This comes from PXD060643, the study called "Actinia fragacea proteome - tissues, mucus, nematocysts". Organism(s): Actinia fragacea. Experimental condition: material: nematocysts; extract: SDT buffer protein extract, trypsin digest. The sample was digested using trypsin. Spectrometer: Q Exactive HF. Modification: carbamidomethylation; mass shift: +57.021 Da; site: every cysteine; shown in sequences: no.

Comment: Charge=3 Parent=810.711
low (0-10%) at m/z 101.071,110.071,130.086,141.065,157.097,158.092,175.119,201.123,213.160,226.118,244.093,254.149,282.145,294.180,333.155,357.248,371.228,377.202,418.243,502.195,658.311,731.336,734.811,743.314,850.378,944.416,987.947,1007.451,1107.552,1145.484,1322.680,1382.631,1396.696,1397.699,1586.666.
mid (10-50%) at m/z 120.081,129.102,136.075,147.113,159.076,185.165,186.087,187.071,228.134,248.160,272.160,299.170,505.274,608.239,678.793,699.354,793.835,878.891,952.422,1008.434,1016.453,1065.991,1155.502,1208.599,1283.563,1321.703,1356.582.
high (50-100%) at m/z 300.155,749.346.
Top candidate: GEIVGAFGLTEPNHGSDPGSMETK
Confidence: 99%
Monoisotopic mass: 2429.1169 Da
Matched intensity: 69%
Backbone bonds with an ion: 16 of 23
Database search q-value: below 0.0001
Measured neutral mass: 2429.111 Da
Fragment annotation: 147.113 y1; 248.160 y2; 377.202 y3; 749.346 y7; 1008.434 y10; 1145.484 y11; 1356.582 y13; 678.793 y13(2+); 743.314 y14(2+); 1586.666 y15; 793.835 y15(2+); 850.378 y16(2+); 878.891 y17(2+); 952.422 y18(2+); 987.947 y19(2+); 1016.453 y20(2+); 1065.991 y21(2+); 187.071 b2; 300.155 b3; 129.102 y1-H2O; 130.086 y1-NH3; 731.336 y7-H2O; 1007.451 y20-H2O(2+); 282.145 b3-H2O; 159.076 a2; 272.160 a3; 157.097 internal VG; 185.165 internal IV-CO; 213.160 internal IV; 228.134 internal VGA; 333.155 internal GAFG; 502.195 internal PGSME; 608.239 internal PNHGSD; 110.071 imm. H; 120.081 imm. F